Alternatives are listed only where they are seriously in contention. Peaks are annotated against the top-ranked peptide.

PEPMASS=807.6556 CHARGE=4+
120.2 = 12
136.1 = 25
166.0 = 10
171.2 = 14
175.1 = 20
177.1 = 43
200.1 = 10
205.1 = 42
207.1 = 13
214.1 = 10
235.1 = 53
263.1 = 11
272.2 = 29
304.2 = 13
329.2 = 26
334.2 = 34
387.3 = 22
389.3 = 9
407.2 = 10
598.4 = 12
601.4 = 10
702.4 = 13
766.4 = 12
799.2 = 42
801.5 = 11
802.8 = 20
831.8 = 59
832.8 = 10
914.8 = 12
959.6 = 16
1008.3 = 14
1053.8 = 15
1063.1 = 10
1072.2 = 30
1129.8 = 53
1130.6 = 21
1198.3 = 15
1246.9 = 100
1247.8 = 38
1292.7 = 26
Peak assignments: y1 +R = 175.1, y3 +IV = 387.3, y5 +VD = 601.4, y7 +SI = 801.5, y16²⁺ = 914.8, y18²⁺ +EW = 1072.2, y19²⁺ +D = 1129.8, y20²⁺ +H = 1198.3, y20³⁺ = 799.2, y21²⁺ +P = 1246.9, y21³⁺ = 831.8, b2 +GF = 205.1, b3 +V = 304.2, y18-H2O²⁺ = 1063.1, a2 = 177.1, imm. F = 120.2, imm. Y = 136.1
Match: GFVYAVVPHDEWSEARPEEVESIVDIVR
Conf.: 90%
Close rivals: none close
Monoisotopic mass: 3226.5935 Da; Explained intensity: 55%; Backbone bonds with an ion: 11 of 27; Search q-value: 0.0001; Order taken from the database: G1-F2, Y4-V7, E11-W12, S13-E21, S22-I23, V24-D25, I26-V27

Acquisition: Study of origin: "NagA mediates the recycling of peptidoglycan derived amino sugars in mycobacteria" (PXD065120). The sample analysed here came from Mycolicibacterium smegmatis. Experimental condition: material: whole cells; medium: Middlebrook 7H9; time: mid-exponential phase (OD600 0.8); genotype: nagA deletion mutant. The protein sample was treated with trypsin for digestion. The measurements were made on Orbitrap Fusion. Expect fragment mass errors of up to 0.5 m/z.